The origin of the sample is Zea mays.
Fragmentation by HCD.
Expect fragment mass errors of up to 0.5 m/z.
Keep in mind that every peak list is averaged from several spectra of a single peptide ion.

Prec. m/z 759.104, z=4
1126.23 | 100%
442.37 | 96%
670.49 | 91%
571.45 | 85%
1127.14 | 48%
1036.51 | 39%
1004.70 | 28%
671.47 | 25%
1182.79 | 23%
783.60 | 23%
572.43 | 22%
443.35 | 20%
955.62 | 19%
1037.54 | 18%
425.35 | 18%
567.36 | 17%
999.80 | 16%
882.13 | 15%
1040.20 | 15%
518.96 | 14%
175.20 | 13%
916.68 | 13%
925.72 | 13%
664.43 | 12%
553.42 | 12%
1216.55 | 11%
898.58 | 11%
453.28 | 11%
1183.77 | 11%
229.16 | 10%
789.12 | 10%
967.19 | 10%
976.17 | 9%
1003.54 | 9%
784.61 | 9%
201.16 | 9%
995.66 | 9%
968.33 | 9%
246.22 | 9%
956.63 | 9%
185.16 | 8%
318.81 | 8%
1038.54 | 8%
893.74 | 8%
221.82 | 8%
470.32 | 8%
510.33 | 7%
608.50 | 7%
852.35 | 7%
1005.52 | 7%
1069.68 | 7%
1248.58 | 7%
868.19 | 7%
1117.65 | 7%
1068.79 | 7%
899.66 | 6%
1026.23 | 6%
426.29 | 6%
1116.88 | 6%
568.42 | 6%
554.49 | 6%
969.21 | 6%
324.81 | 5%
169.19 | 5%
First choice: IAMHGGPPC(cam)DPDGRDWSTGAGDLVEPVAR
ID confidence: 0.99
Modifications: carbamidomethylation on C9 | Molecular formula: C128H197N39O43S2 | Monoisotopic mass: 3032.3869 Da | Stretches of unproven order: I1-A2, M3-H4, P8-D10, P11-D12, G13-D15, P26-V27
Fragment annotation: {"b22^2+": 1126.23, "y4": 442.37, "y6": 670.49, "y5": 571.45, "b10": 1036.51, "b19^2+": 1004.70, "y6 M+1": 671.47, "b23^2+": 1182.79, "y7": 783.60, "y5 M+1": 572.43, "y4 M+1": 443.35, "y9": 955.62, "b10 M+1": 1037.54, "y4-NH3 or a4": 425.35, "b6": 567.36, "y19^2+": 999.80, "b16^2+": 882.13, "b20^2+": 1040.20, "b10^2+": 518.96, "y1": 175.20, "b17-H2O^2+": 916.68, "b17^2+": 925.72, "b7": 664.43, "y5-H2O": 553.42, "y8": 898.58, "b4": 453.28, "y2-NH3": 229.16, "b15^2+": 789.12, "b18-H2O^2+": 967.19, "b18^2+": 976.17, "y7 M+1": 784.61, "b19-H2O^2+": 995.66, "y2": 246.22, "y9 M+1": 956.63, "b2": 185.16, "y17^2+": 893.74, "y4^2+": 221.82, "b5": 510.33, "b12": 1248.58, "b21^2+": 1068.79, "y8 M+1": 899.66, "b6 M+1": 568.42, "y5-H2O M+1": 554.49}